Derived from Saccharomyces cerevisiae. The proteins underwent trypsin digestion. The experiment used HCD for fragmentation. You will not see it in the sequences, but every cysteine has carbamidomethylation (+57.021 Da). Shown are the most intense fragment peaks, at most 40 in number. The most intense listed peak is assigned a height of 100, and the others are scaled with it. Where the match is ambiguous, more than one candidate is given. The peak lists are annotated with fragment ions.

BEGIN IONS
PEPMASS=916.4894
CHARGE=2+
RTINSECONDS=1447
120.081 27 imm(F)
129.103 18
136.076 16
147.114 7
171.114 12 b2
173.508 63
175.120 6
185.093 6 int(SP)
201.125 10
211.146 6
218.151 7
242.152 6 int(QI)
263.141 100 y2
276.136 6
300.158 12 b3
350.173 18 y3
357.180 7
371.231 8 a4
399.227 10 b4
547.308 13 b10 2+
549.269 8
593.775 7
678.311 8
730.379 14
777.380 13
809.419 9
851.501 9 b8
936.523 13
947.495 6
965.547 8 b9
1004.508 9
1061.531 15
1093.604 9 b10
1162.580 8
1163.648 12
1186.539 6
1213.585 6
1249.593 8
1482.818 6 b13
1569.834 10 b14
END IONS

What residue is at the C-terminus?
F = phenylalanine.

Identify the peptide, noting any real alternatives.
VAEVKPQVNQIEFSPF
Conf.: very strong